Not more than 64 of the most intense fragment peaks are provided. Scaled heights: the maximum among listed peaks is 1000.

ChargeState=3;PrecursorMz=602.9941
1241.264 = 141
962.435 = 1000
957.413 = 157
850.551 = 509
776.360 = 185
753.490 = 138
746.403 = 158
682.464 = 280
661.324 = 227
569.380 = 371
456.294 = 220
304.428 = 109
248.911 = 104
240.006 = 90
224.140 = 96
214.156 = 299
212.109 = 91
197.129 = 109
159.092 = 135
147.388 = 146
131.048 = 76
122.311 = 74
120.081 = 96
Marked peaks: imm(W) at 159.09; y4 at 456.29; y5 at 569.38; y6 at 682.46; y7 at 753.49; y8 at 850.55; b8 at 957.41
Match: SM(ox)AVHWTQPALLALPR (0.90)
Elemental formula: C82H131N23O21S
Precursor error: -0.3 ppm
Matched intensity: 38%
From protein: E3 ubiquitin-protein ligase (LOC113498820, A0A7E5W2M6)
Protein's organism: Trichoplusia ni
Observed mass: 1805.960 Da
Residues whose order the peaks leave open: S1-Q8, A13-R16

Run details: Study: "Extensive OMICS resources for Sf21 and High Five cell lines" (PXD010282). Species in the dataset: Spodoptera frugiperda and Trichoplusia ni. Sample conditions: strain: High Five; material: cells; extract: tryptic peptides, high pH reversed-phase prefractionated; method: MaxQuant Andromeda peak list, HCD FTMS. The digesting enzyme was trypsin. Note that fragments of known charge are reported as if singly charged.